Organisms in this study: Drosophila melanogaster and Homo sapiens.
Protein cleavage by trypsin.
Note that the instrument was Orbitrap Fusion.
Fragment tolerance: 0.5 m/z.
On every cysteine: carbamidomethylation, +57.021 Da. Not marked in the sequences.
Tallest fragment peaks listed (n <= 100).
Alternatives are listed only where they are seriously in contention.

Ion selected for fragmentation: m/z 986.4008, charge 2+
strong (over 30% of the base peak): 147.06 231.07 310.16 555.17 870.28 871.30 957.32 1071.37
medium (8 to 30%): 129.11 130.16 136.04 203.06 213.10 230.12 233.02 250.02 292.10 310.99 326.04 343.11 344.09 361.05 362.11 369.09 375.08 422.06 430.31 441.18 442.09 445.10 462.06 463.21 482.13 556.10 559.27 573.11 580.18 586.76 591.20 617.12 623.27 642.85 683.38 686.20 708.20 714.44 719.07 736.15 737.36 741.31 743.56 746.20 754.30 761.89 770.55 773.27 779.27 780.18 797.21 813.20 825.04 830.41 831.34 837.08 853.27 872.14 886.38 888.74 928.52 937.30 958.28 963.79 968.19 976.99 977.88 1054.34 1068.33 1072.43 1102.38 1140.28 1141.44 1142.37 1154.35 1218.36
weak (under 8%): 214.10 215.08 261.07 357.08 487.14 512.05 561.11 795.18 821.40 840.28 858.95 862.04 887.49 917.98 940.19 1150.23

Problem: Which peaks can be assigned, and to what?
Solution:
  147.06 y1
  310.16 y2
  441.18 y3
  555.17 y4
  686.20 y5
  773.27 y6
  870.28 y7
  957.32 y8
  1071.37 y9
  1218.36 y10
  231.07 b2
  362.11 b3
  463.21 b4
  591.20 b5
  754.30 b6
  1102.38 b9
  292.10 y2-H2O
  853.27 y7-NH3
  1054.34 y9-NH3
  213.10 b2-H2O
  344.09 b3-H2O
  445.10 b4-H2O
  573.11 b5-H2O
  736.15 b6-H2O
  203.06 a2
  136.04 immonium Y
  556.10 y4 M+1
  871.30 y7 M+1
  958.28 y8 M+1
  1072.43 y9 M+1

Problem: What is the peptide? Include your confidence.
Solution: TEMTQYM[Oxidation]NSPSMNMYK
Reliability: secure, 99%

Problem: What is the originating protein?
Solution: Regulatory protein zeste (apt-RB, D3DMD0, Drosophila melanogaster), residues 76 to 91; it is shared, with other genes numbering 1.